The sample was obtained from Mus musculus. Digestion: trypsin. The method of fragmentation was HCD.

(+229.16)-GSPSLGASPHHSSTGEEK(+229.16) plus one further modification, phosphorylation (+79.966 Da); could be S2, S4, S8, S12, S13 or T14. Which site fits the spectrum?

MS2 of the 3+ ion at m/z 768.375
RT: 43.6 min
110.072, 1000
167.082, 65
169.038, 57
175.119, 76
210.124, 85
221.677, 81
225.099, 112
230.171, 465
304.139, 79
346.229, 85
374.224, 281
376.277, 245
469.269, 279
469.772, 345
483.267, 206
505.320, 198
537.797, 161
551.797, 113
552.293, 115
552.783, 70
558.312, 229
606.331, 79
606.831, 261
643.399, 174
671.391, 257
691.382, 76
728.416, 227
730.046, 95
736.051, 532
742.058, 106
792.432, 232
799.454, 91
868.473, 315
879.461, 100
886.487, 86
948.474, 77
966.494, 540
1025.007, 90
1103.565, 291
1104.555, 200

Evidence: b4 at 558.312, b5 at 671.391 and b6 at 728.416. Fits S8. Does not fit S4. The ions y7 at 966.494 and y8 at 1103.565 fit S8 and not S12. The ion evidence from y6 at 879.461, y7 at 966.494 and y8 at 1103.565 matches a modified S8 and not a modification on S13. site: S8 | peptide: (+229.16)-GSPSLGAS(+79.97)PHHSSTGEEK(+229.16).

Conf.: 0.99
Annotated peaks:
- 110.072: imm. H
- 966.494: y7
- 230.171: whole tag
- 868.473: b8-H3PO4
- 1103.565: y8
- 374.224: b2
- 671.391: b5
- 376.277: y1
- 792.432: y5
- 558.312: b4
- 728.416: b6
- 505.320: y2
- 643.399: a5
- 551.797: b10-H3PO4^2+
- 225.099: HS internal
- 879.461: y6
- 799.454: b7
- 346.229: a2
- 948.474: y7-H2O
- 691.382: y4